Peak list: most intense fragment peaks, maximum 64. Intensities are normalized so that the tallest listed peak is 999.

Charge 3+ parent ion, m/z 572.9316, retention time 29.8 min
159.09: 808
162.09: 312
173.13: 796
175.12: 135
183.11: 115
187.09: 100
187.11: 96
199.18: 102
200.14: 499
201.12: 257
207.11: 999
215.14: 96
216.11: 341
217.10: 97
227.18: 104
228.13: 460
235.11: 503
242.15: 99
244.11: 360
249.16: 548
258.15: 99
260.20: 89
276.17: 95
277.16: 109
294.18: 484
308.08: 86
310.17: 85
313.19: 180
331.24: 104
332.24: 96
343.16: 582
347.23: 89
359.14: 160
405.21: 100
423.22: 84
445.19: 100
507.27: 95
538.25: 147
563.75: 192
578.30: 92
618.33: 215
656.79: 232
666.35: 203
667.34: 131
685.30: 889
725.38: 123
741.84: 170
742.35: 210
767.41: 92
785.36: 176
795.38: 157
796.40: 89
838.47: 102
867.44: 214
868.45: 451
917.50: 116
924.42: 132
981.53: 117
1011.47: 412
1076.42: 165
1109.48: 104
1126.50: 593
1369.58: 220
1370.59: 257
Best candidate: FSIGWDSEEKDEFK (confident)
Calculated monoisotopic mass: 1715.7679 Da
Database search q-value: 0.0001
Order not shown by the fragments: F13-K14
Assignments: imm. W at 159.09, int(SI-CO) at 173.13, int(SI-H2O) at 183.11, int(SI) at 201.12, a2 at 207.11, int(GW-CO) at 216.11, b2-H2O at 217.10, b2 at 235.11, int(GW) at 244.11, int(EK) at 258.15, y2-H2O at 276.17, y2-NH3 at 277.16, y2 at 294.18, int(GWD) at 359.14, b4 at 405.21, y3 at 423.22, y4 at 538.25, y9++ at 563.75, y10++ at 656.79, y5 at 666.35, y11++ at 685.30, y12++ at 741.84, y12++ iso1 at 742.35, y13++ at 785.36, y6 at 795.38, y7 at 924.42, y8 at 1011.47, y9-NH3 at 1109.48, y9 at 1126.50, y11 at 1369.58

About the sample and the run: Sample details: organism: Plasmodium falciparum; strain: NF54; extract: streptavidin pull-down of biotinylated proteins; method: nanoLC-MS/MS Orbitrap Exploris 480 DDA positive mode. The peptides come from proteins digested with trypsin. The spectra were recorded with HCD fragmentation.